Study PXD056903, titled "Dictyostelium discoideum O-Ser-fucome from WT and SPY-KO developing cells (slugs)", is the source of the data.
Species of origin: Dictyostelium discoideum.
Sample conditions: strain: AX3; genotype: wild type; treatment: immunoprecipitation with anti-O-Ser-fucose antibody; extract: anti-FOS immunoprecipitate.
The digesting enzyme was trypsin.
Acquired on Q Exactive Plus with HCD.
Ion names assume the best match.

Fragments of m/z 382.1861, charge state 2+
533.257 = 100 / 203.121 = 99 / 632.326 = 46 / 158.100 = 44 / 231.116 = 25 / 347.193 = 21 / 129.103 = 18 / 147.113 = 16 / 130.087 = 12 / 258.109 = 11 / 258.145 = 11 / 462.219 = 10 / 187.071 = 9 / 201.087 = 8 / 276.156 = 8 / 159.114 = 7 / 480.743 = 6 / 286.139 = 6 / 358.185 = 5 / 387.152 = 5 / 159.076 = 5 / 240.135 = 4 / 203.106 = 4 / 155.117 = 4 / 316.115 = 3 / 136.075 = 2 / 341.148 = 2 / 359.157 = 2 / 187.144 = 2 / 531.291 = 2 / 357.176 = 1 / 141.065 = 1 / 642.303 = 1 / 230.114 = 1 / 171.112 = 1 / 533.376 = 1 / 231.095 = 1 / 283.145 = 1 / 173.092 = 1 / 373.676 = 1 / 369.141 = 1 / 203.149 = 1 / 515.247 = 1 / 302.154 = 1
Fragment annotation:
  147.113 y1
  276.156 y2
  347.193 y3
  462.219 y4
  533.257 y5
  632.326 y6
  231.116 b2
  302.154 b3
  129.103 y1-H2O
  130.087 y1-NH3
  258.145 y2-H2O
  515.247 y5-H2O
  203.121 a2
  373.676 p-NH3^2+
  159.076 internal AD-CO
  171.112 internal VA
  173.092 internal AE-CO
  187.071 internal AD
  201.087 internal AE
  258.109 internal ADA
  286.139 internal VAD
  316.115 internal DAE
  357.176 internal VADA
  387.152 internal ADAE
First choice: MVADAEK
Probability: 99%
Mods: none
Formula: C31H54N8O12S
Theoretical neutral mass: 762.3582 Da
Precursor error: -0.7 ppm
Explained intensity: 82%
Backbone bonds with an ion: 6 of 6
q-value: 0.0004
Organism: Dictyostelium discoideum
Measured neutral mass: 762.358 Da
Residues the ladder does not order: none